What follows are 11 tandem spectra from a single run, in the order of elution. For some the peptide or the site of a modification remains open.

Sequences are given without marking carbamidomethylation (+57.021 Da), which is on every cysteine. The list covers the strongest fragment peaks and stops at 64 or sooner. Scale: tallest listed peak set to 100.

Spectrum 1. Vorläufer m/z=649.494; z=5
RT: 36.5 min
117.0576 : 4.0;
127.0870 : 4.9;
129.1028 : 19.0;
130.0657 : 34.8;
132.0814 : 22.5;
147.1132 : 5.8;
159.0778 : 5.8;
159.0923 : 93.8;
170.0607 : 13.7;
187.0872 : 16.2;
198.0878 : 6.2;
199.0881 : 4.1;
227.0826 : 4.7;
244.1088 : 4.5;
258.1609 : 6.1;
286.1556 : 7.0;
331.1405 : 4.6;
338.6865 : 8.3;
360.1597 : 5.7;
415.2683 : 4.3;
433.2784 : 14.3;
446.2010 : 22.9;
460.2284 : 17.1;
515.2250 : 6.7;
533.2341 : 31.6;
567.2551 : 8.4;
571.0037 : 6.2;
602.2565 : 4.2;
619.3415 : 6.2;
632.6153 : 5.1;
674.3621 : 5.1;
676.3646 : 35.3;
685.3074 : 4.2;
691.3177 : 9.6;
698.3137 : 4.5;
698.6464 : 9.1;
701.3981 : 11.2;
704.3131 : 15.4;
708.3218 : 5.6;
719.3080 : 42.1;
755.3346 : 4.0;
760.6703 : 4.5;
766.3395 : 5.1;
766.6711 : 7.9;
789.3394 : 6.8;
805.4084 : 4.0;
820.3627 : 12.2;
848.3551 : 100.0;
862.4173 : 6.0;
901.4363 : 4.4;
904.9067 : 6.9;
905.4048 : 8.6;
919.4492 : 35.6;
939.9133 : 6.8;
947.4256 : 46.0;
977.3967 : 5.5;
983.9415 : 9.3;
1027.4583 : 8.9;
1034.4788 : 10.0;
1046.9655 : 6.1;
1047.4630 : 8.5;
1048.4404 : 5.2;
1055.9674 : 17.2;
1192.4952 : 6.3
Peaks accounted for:
m/z 147.11: y1 +K
m/z 433.28: y4 +GTK
m/z 619.34: y6 +GE
m/z 676.36: y7 +G
m/z 338.69: y7^2
m/z 805.41: y8 +E
m/z 919.45: y10 +GG
m/z 460.23: y10^2
m/z 1034.48: y11 +D
m/z 904.91: y18^2
m/z 632.62: y19^3 +S
m/z 983.94: y20^2 +A
m/z 1027.46: y21^2 +S
m/z 685.31: y21^3
m/z 1055.97: y22^2 +G
m/z 704.31: y22^3
m/z 766.34: y23^3 +W
m/z 446.20: b4
m/z 533.23: b5 +S
m/z 719.31: b6 +W
m/z 360.16: b6^2
m/z 848.36: b7 +E
m/z 947.43: b8 +V
m/z 567.26: b9^2 +W
m/z 129.10: y1-18
m/z 415.27: y4-18
m/z 901.44: y10-18
m/z 939.91: y19-17^2
m/z 1046.97: y22-18^2
m/z 1047.46: y22-17^2
m/z 515.23: b5-18
m/z 691.32: a6
m/z 820.36: a7
m/z 159.08: int. SA
m/z 244.11: int. WG
m/z 258.16: int. VW-28
m/z 286.16: int. VW
m/z 331.14: int. WGS
m/z 159.09: Imm-W
m/z 766.67: y23^3 M+1
m/z 905.40: y18^2 M+1
Match: RSSDSWEVWGSASTNRN[Deamidated]SNSDGGEGGEGTKK 0.35; RSSDSWEVWGSASTN[Deamidated]RNSNSDGGEGGEGTKK 0.35; RSSDSWEVWGSASTNRNSN[Deamidated]SDGGEGGEGTKK 0.30
The doubt is over which residue is modified.
Species: Homo sapiens

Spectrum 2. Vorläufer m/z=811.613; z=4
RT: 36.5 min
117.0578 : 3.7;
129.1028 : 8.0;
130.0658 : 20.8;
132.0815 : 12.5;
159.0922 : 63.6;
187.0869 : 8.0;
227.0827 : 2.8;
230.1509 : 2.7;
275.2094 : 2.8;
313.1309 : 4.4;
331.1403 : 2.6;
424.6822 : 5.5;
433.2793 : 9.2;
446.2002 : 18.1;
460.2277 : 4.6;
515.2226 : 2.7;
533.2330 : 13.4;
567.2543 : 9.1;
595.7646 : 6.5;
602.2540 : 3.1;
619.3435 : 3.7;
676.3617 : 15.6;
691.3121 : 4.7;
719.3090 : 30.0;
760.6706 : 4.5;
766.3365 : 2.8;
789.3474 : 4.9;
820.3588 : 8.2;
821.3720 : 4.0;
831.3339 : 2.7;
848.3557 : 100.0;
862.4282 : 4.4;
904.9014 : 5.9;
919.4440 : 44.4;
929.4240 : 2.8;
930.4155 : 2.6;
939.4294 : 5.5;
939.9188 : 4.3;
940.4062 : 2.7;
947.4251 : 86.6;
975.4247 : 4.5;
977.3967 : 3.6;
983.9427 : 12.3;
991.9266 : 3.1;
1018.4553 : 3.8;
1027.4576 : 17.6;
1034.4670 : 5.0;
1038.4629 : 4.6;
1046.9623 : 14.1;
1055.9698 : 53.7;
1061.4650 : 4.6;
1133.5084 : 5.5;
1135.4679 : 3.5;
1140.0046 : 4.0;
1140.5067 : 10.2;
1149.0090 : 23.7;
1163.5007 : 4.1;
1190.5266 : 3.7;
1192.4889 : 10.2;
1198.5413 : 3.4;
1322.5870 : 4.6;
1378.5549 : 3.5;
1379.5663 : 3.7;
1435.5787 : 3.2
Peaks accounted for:
m/z 275.21: y2 +KK
m/z 433.28: y4 +GT
m/z 619.34: y6 +GE
m/z 676.36: y7 +G
m/z 862.43: y9 +GE
m/z 919.44: y10 +G
m/z 460.23: y10^2
m/z 1034.47: y11 +D
m/z 1322.59: y14 +SNS
m/z 904.90: y18^2
m/z 983.94: y20^2 +AS
m/z 1027.46: y21^2 +S
m/z 1055.97: y22^2 +G
m/z 1149.01: y23^2 +W
m/z 766.34: y23^3
m/z 1198.54: y24^2 +V
m/z 446.20: b4
m/z 533.23: b5 +S
m/z 719.31: b6 +W
m/z 848.36: b7 +E
m/z 424.68: b7^2
m/z 947.43: b8 +V
m/z 1133.51: b9 +W
m/z 567.25: b9^2
m/z 1190.53: b10 +G
m/z 595.76: b10^2
m/z 129.10: y1-18
m/z 939.92: y19-17^2
m/z 975.42: y20-17^2
m/z 1018.46: y21-18^2
m/z 1046.96: y22-18^2
m/z 1140.00: y23-18^2
m/z 1140.51: y23-17^2
m/z 515.22: b5-18
m/z 831.33: b7-17
m/z 929.42: b8-18
m/z 820.36: a7
m/z 230.15: int. TK
m/z 313.13: int. WGS-18
m/z 331.14: int. WGS
m/z 159.09: Imm-W
Match: RSSDSWEVWGSASTNRN[Deamidated]SNSDGGEGGEGTKK 0.50; RSSDSWEVWGSASTN[Deamidated]RNSNSDGGEGGEGTKK 0.35; RSSDSWEVWGSASTNRNSN[Deamidated]SDGGEGGEGTKK 0.10
The doubt is over which residue is modified.
Species: Homo sapiens

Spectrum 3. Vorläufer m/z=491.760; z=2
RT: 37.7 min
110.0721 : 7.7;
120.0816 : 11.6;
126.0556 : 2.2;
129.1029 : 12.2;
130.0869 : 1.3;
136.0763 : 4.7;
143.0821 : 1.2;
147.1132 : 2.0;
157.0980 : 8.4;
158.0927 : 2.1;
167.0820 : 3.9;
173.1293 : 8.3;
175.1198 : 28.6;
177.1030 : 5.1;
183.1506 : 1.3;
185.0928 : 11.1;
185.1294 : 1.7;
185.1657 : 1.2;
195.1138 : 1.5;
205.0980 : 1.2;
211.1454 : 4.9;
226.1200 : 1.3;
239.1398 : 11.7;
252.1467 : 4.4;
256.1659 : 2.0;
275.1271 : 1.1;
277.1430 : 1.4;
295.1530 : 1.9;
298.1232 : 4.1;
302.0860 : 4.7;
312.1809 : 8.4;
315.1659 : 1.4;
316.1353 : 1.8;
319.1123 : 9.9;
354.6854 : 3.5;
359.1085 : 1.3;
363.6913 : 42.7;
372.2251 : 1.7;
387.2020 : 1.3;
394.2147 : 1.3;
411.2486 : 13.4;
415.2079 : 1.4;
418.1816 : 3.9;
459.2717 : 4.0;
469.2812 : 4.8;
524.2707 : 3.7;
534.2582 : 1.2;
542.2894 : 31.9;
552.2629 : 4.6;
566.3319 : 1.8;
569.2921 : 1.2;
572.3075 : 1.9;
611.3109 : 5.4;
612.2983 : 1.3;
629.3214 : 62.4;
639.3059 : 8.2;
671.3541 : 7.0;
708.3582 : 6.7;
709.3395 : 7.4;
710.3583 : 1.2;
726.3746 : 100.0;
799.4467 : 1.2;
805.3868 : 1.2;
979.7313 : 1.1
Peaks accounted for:
m/z 175.12: y1 +R
m/z 312.18: y2 +H
m/z 411.25: y3 +V
m/z 542.29: y4 +M
m/z 629.32: y5 +S
m/z 315.17: y5^2
m/z 726.37: y6 +P
m/z 363.69: y6^2
m/z 158.09: y1-17
m/z 295.15: y2-17
m/z 611.31: y5-18
m/z 612.30: y5-17
m/z 708.36: y6-18
m/z 354.69: y6-18^2
m/z 239.14: b2-18
m/z 157.10: int. PS-28
m/z 167.08: int. PS-18
m/z 183.15: int. LP-28
m/z 185.09: int. PS
m/z 211.15: int. LP
m/z 298.12: int. PSM-18
m/z 316.14: int. PSM
m/z 552.26: int. PSMVH
m/z 110.07: Imm-H
Match: [Acetyl]-TLPSMVHR 0.99
Intensity explained: 73%
Species: Homo sapiens

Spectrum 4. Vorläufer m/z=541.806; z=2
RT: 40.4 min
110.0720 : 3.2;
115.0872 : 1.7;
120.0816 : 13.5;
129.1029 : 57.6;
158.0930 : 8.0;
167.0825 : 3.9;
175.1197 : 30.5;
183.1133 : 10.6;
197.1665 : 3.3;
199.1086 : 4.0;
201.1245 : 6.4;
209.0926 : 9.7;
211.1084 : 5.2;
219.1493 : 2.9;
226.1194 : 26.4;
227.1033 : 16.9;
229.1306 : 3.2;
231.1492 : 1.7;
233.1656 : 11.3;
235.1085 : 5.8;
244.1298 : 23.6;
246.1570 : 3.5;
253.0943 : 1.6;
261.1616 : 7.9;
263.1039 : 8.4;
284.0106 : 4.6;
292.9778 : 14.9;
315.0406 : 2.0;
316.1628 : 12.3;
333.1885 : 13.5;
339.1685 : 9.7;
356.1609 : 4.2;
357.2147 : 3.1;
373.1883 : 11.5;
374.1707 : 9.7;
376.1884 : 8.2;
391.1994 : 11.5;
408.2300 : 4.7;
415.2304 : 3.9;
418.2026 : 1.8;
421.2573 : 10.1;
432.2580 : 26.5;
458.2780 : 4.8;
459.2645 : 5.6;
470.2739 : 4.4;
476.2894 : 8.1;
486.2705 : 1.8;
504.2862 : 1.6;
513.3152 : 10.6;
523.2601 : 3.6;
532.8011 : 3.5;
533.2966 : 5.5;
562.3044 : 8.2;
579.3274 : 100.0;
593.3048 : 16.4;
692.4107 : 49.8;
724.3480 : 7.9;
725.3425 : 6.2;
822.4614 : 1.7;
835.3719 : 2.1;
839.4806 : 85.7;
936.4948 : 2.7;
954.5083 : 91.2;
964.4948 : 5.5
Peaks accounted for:
m/z 175.12: y1 +R
m/z 246.16: y2 +A
m/z 333.19: y3 +S
m/z 432.26: y4 +V
m/z 579.33: y5 +F
m/z 692.41: y6 +I
m/z 839.48: y7 +F
m/z 954.51: y8 +D
m/z 244.13: b2 +KD
m/z 391.20: b3 +F
m/z 504.29: b4 +I
m/z 158.09: y1-17
m/z 229.13: y2-17
m/z 316.16: y3-17
m/z 415.23: y4-17
m/z 562.30: y5-17
m/z 822.46: y7-17
m/z 936.49: y8-18
m/z 226.12: b2-18
m/z 227.10: b2-17
m/z 373.19: b3-18
m/z 374.17: b3-17
m/z 486.27: b4-18
m/z 476.29: a4
m/z 532.80: prec-18^2
m/z 533.30: prec-17^2
m/z 233.17: int. FI-28
m/z 235.11: int. DF-28
m/z 261.16: int. FI
m/z 263.10: int. DF
m/z 376.19: int. DFI
m/z 408.23: int. FIF
m/z 523.26: int. DFIF
m/z 120.08: Imm-F
Match: KDFIFVSAR 0.99
Intensity explained: 73%
Species: Homo sapiens

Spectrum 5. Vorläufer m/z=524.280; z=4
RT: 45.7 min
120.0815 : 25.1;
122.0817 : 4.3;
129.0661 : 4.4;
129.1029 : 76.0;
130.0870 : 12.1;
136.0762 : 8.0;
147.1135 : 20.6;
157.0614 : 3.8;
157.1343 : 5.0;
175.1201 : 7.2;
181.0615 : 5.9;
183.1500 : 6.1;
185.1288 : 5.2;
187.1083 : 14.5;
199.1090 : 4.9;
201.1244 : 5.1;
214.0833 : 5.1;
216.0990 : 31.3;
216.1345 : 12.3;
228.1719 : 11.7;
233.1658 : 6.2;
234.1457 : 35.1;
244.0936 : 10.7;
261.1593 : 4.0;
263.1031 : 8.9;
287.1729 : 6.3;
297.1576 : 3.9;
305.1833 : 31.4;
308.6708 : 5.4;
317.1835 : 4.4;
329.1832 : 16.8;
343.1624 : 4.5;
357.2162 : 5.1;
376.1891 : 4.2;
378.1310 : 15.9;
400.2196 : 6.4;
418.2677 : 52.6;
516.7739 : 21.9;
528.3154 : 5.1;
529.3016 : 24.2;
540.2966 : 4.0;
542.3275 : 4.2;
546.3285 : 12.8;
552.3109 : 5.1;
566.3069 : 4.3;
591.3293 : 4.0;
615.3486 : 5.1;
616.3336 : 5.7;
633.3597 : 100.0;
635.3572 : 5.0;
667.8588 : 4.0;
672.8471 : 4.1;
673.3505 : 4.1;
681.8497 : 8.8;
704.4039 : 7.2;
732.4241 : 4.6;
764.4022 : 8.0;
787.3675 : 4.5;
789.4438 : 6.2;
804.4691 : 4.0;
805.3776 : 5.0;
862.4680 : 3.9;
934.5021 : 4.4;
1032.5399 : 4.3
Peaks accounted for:
m/z 147.11: y1 +K
m/z 234.15: y2 +S
m/z 305.18: y3 +A
m/z 418.27: y4 +L
m/z 546.33: y5 +Q
m/z 633.36: y6 +S
m/z 317.18: y6^2
m/z 732.42: y7 +V
m/z 789.44: y8 +G
m/z 228.17: b2 +VK
m/z 357.22: b3 +E
m/z 542.33: b5 +GK
m/z 1032.54: b9
m/z 516.77: b9^2
m/z 566.31: b10^2 +V
m/z 681.85: b13^2 +SSG
m/z 129.10: y1-18
m/z 130.09: y1-17
m/z 216.13: y2-18
m/z 287.17: y3-18
m/z 201.12: y4-17^2
m/z 528.32: y5-18
m/z 529.30: y5-17
m/z 615.35: y6-18
m/z 616.33: y6-17
m/z 308.67: y6-17^2
m/z 199.11: b4-17^2
m/z 672.85: b13-18^2
m/z 157.13: int. LA-28
m/z 185.13: int. LA
m/z 187.11: int. VS
m/z 216.10: int. SQ
m/z 233.17: int. IF-28
m/z 261.16: int. IF
m/z 263.10: int. FD
m/z 329.18: int. SQL
m/z 376.19: int. IFD
m/z 378.13: int. FDD
m/z 400.22: int. SQLA
m/z 120.08: Imm-F
m/z 673.35: b13-18^2 M+1
Match: VKEGKIFDDVSSGVSQLASK 0.90
Intensity explained: 84%
Species: Homo sapiens

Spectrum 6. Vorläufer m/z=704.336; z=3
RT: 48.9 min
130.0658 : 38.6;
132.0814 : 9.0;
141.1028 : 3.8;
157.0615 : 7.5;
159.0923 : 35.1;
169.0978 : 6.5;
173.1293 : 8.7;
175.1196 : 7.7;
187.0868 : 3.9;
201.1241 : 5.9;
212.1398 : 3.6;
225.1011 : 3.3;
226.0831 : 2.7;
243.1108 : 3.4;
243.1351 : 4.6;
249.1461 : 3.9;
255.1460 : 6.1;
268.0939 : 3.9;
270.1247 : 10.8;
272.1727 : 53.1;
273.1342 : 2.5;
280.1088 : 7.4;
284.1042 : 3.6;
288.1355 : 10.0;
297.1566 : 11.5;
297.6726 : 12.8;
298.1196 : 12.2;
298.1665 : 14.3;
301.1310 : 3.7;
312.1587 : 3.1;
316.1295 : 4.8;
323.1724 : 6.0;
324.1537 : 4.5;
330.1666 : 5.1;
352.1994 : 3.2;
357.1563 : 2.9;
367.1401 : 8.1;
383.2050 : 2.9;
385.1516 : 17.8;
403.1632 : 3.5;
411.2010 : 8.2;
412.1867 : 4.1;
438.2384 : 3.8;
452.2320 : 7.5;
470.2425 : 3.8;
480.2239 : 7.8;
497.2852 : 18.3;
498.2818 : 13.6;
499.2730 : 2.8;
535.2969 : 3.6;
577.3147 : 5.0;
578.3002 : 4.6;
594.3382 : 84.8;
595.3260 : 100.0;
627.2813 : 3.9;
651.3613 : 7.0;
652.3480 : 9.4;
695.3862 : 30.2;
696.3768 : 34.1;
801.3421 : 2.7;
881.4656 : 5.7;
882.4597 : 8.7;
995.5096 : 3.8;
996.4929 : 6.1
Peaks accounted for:
m/z 175.12: y1 +R
m/z 272.17: y2 +P
m/z 497.29: y4 +PQ
m/z 249.15: y4^2
m/z 594.34: y5 +P
m/z 297.67: y5^2
m/z 695.39: y6 +T
m/z 881.47: y7 +W
m/z 996.49: y8 +N[Deamidated]
m/z 316.13: b2 +EW
m/z 403.16: b3 +S
m/z 255.15: y2-17
m/z 383.21: y3-17
m/z 577.31: y5-17
m/z 298.12: b2-18
m/z 385.15: b3-18
m/z 627.28: b5-18
m/z 801.34: b7-18
m/z 288.14: a2
m/z 141.10: int. PA-28
m/z 169.10: int. PA
m/z 173.13: int. SL-28
m/z 201.12: int. SL
m/z 243.14: int. LE
m/z 297.16: int. PAQ
m/z 312.16: int. SLE-18
m/z 323.17: int. PPQ
m/z 330.17: int. SLE
m/z 412.19: int. PAQN[Deamidated]
m/z 159.09: Imm-W
Match: EWSLESSPAQN[Deamidated]WTPPQPR 0.70; EWSLESSPAQ[Deamidated]NWTPPQPR 0.20; EWSLESSPAQNWTPPQPR with an M+1 precursor 0.05
Species: Homo sapiens

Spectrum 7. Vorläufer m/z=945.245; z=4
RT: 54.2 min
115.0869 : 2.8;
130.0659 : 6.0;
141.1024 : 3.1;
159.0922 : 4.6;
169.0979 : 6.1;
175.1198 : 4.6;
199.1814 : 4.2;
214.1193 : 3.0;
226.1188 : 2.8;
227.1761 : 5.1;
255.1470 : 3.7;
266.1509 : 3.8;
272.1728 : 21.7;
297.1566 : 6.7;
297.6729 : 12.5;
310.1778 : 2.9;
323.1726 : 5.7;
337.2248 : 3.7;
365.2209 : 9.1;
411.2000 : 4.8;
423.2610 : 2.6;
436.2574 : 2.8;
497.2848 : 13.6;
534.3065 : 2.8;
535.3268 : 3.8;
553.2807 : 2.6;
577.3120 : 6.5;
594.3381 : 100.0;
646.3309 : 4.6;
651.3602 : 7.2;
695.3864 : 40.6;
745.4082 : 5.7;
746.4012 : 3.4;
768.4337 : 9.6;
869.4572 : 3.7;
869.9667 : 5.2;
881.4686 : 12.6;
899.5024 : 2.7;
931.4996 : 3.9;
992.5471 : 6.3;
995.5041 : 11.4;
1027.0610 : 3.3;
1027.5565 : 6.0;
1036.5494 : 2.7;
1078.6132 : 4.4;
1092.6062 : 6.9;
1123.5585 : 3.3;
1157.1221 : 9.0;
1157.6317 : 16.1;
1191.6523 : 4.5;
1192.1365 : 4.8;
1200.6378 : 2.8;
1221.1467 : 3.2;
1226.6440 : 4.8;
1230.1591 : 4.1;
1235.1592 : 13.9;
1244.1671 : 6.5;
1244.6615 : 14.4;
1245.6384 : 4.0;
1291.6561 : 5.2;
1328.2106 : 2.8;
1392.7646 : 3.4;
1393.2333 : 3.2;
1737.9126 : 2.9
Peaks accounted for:
m/z 175.12: y1 +R
m/z 272.17: y2 +P
m/z 497.28: y4 +PQ
m/z 594.34: y5 +P
m/z 297.67: y5^2
m/z 695.39: y6 +T
m/z 881.47: y7 +W
m/z 995.50: y8 +N
m/z 1123.56: y9 +Q
m/z 1291.66: y11 +PA
m/z 646.33: y11^2
m/z 214.12: b3 +AAA
m/z 745.41: b7
m/z 899.50: b17^2
m/z 992.55: b18^2 +W
m/z 1092.61: b20^2 +SL
m/z 1157.12: b21^2 +E
m/z 1200.64: b22^2 +S
m/z 1244.17: b23^2 +S
m/z 1328.21: b25^2 +PA
m/z 255.15: y2-17
m/z 577.31: y5-17
m/z 553.28: y9-18^2
m/z 1027.06: b19-18^2
m/z 1027.56: b19-17^2
m/z 1191.65: b22-18^2
m/z 1192.14: b22-17^2
m/z 1235.16: b23-18^2
m/z 115.09: a2
m/z 141.10: int. PA-28
m/z 169.10: int. PA
m/z 226.12: int. PQ
m/z 297.16: int. PAQ
m/z 323.17: int. PPQ
m/z 411.20: int. PAQN
m/z 159.09: Imm-W
m/z 1157.63: b21^2 M+1
m/z 1244.66: b23^2 M+1
Match: AAALFRDKVVALAEGREWSLESSPAQNWTPPQPR 0.90
Intensity explained: 78%
Species: Homo sapiens

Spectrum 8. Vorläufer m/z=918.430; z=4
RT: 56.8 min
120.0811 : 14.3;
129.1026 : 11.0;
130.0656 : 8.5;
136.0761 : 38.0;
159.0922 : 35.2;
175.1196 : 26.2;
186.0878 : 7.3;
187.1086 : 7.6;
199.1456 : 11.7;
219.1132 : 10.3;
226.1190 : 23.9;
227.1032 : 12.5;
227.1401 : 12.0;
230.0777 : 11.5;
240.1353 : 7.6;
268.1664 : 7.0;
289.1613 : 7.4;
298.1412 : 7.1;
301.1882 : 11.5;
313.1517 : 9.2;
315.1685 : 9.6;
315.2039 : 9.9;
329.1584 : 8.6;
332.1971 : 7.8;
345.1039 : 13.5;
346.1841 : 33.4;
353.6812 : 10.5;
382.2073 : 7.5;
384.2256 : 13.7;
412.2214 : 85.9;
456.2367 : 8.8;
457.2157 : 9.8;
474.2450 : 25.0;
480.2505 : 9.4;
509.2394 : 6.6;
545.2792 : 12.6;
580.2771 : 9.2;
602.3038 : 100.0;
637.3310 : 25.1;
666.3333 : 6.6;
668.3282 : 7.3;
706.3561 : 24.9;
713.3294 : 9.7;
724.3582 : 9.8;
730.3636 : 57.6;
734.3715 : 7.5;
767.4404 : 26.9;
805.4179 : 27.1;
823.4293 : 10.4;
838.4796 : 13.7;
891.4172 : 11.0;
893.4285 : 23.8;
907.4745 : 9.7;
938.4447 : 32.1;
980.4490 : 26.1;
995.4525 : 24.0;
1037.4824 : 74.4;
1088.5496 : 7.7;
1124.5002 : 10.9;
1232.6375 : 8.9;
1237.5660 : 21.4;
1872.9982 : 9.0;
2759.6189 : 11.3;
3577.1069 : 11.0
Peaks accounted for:
m/z 175.12: y1 +R
m/z 289.16: y2 +N
m/z 346.18: y3 +G
m/z 474.25: y4 +Q
m/z 545.28: y5 +A
m/z 602.30: y6 +G
m/z 730.36: y7 +Q
m/z 893.43: y8 +Y
m/z 980.45: y9 +S
m/z 1037.48: y10 +G
m/z 187.11: b2 +VS
m/z 329.16: y3-17
m/z 456.24: y4-18
m/z 457.22: y4-17
m/z 713.33: y7-17
m/z 226.12: b3-18
m/z 580.28: b6-17
m/z 186.09: int. GQ
m/z 219.11: int. AF
m/z 230.08: int. ND
m/z 313.15: int. PQS
m/z 315.17: int. QSV
m/z 345.10: int. NDD
m/z 412.22: int. PQSV
m/z 120.08: Imm-F
m/z 136.08: Imm-Y
m/z 159.09: Imm-W
Match: VSGQPQSVTASSDK[Carbamyl]AFEDWLNDDLGSYQGAQGNR 0.65; [Carbamyl]-VSGQPQSVTASSDKAFEDWLNDDLGSYQGAQGNR 0.25
The doubt is over which residue is modified.
Species: Homo sapiens

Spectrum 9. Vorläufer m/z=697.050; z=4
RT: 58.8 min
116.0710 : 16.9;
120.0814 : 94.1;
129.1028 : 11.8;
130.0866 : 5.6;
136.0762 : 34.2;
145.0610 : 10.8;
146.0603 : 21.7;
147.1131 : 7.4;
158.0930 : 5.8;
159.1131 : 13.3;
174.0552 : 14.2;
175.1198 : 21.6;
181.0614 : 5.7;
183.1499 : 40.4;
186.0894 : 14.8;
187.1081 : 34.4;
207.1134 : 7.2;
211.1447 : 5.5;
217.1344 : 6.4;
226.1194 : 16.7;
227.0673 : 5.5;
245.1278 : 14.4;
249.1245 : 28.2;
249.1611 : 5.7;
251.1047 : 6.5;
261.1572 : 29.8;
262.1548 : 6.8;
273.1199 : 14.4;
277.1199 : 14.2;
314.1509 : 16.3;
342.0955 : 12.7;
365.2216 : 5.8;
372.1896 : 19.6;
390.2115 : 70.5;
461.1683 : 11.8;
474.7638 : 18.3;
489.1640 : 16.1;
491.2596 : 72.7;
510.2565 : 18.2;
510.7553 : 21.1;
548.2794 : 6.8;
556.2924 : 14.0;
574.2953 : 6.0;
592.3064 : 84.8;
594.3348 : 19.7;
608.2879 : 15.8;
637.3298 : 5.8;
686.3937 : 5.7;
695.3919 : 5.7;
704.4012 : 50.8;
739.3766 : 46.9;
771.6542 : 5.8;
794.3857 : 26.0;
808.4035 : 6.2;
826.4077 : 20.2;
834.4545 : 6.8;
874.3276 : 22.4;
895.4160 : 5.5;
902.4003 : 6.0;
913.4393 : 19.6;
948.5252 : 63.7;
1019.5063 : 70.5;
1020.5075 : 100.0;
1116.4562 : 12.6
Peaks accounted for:
m/z 175.12: y1 +R
m/z 262.15: y2 +S
m/z 390.21: y4 +GA
m/z 491.26: y5 +T
m/z 592.31: y6 +T
m/z 739.38: y7 +F
m/z 826.41: y8 +S
m/z 913.44: y9 +S
m/z 158.09: y1-17
m/z 245.13: y2-17
m/z 574.30: y6-18
m/z 808.40: y8-18
m/z 120.08: Imm-F
m/z 136.08: Imm-Y
Match: [Acetyl]-EDDFLNNAMSSLYSGWSSFTTGASR 0.90
Intensity explained: 35%
Species: Homo sapiens

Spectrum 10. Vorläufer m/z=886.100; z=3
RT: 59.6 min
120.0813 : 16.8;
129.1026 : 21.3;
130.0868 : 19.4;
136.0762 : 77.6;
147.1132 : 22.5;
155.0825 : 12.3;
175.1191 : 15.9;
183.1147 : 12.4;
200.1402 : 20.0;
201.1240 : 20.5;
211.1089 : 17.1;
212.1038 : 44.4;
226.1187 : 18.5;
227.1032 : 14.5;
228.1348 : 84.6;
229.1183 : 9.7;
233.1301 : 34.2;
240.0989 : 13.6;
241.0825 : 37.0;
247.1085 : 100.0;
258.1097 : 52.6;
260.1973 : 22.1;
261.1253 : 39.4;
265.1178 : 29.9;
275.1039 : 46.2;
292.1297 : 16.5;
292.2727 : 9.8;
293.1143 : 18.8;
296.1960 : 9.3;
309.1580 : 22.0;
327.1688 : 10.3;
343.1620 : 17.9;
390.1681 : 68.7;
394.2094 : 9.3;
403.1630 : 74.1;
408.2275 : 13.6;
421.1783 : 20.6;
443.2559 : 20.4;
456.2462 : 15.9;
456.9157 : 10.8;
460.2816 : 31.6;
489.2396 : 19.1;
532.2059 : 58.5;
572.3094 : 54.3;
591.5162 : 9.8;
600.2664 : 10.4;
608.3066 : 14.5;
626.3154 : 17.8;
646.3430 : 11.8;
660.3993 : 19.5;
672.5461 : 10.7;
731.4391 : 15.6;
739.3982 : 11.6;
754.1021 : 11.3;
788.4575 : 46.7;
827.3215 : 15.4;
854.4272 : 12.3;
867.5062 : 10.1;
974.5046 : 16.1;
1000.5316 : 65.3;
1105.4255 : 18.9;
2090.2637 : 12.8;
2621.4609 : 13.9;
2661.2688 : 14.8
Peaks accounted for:
m/z 147.11: y1 +K
m/z 260.20: y2 +I
m/z 460.28: y4 +AE
m/z 660.40: y6 +TV
m/z 731.44: y7 +A
m/z 788.46: y8 +G
m/z 443.26: y9^2 +P
m/z 1000.53: y10 +D
m/z 293.11: b2 +EY
m/z 421.18: b3 +Q
m/z 827.32: b6 +EYN
m/z 129.10: y1-18
m/z 130.09: y1-17
m/z 867.51: y9-18
m/z 275.10: b2-18
m/z 403.16: b3-18
m/z 532.21: b4-18
m/z 265.12: a2
m/z 226.12: int. PGA
m/z 327.17: int. PGAT
m/z 343.16: int. NLD
m/z 390.17: int. PYE
m/z 456.25: int. EVLN
m/z 489.24: int. PYEV
m/z 136.08: Imm-Y
Match: EYQEYNPYEVLNLDPGATVAEIK with an M+1 precursor 0.75; EYQEYNPYEVLN[Deamidated]LDPGATVAEIK 0.10
The extra dalton could be deamidation or an isotope peak.
Species: Homo sapiens

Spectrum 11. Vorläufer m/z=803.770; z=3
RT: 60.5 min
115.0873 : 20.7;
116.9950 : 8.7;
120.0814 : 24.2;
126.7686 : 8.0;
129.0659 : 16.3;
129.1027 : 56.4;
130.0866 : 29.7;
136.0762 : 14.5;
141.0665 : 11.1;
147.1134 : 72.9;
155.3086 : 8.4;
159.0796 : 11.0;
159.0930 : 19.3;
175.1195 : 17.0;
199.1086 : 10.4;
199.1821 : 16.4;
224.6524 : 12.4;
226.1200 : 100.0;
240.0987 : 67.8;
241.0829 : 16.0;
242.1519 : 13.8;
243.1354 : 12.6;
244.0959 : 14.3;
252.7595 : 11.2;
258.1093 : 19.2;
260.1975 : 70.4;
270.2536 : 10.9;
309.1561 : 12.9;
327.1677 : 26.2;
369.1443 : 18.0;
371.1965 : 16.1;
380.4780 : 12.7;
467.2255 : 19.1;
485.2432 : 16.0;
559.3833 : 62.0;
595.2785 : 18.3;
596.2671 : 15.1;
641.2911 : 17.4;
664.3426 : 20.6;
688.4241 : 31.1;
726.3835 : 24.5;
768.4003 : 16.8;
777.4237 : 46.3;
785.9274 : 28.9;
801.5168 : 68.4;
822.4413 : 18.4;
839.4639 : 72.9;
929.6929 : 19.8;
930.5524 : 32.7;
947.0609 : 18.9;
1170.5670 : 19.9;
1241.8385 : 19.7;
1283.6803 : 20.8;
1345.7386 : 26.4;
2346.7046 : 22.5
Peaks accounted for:
m/z 147.11: y1 +K
m/z 260.20: y2 +L
m/z 559.38: y5 +SLV
m/z 688.42: y6 +E
m/z 801.52: y7 +L
m/z 930.55: y8 +E
m/z 1345.74: y12
m/z 785.93: y14^2 +PQ
m/z 726.38: b6
m/z 839.46: b7 +L
m/z 129.10: y1-18
m/z 130.09: y1-17
m/z 822.44: b7-17
m/z 199.18: a2
m/z 309.16: int. PQT-18
m/z 327.17: int. PQT
m/z 371.20: int. QEL
m/z 641.29: int. PQTGEQ
Match: LLQQQ[Deamidated]NLPQTGEQELESLVLK 0.25; LLQQQN[Deamidated]LPQTGEQELESLVLK 0.25; LLQQ[Deamidated]QNLPQTGEQELESLVLK 0.25; LLQ[Deamidated]QQNLPQTGEQELESLVLK 0.15
The doubt is over which residue is modified.
Species: Homo sapiens

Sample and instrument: Taxon: Homo sapiens. Proteins were proteolysed with trypsin. The method of fragmentation was HCD.